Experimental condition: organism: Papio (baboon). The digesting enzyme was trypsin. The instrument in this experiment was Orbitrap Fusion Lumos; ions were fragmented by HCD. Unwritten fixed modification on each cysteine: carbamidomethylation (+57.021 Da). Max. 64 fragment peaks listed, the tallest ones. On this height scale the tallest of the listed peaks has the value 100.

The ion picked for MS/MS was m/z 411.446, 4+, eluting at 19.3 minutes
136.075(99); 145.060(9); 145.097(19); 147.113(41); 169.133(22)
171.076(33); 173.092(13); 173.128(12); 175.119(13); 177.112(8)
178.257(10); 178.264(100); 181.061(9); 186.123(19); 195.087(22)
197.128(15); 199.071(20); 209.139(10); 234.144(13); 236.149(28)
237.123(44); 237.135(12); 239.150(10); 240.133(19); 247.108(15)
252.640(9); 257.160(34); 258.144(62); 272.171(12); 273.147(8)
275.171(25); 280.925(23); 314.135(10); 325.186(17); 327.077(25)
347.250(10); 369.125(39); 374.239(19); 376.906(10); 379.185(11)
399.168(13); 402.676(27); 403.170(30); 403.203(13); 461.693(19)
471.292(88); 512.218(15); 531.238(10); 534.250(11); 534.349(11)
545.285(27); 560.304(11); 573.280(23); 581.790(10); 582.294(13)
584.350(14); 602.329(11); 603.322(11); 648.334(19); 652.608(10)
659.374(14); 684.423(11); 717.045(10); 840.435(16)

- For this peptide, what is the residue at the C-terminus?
  K (lysine).

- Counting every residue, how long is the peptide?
  Its length is 14 residues.

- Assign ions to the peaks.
  y1 at 147.11, y2 at 275.17, y3 at 374.24, y4 at 471.29, y4^2 at 236.15, y5 at 602.33, y7 at 840.44, y10^2 at 581.79, y13^4 at 379.19, b8^3 at 314.14, y2-18 at 257.16, y2-17 at 258.14, y10-17^2 at 573.28, b2-18 at 199.07, b8-18^2 at 461.69, b9-18^2 at 512.22, int. PVQ at 325.19, imm. Y at 136.08, y10^2 M+1 at 582.29

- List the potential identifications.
  * ESTYQGHHTMPVQK	almost certain, 99%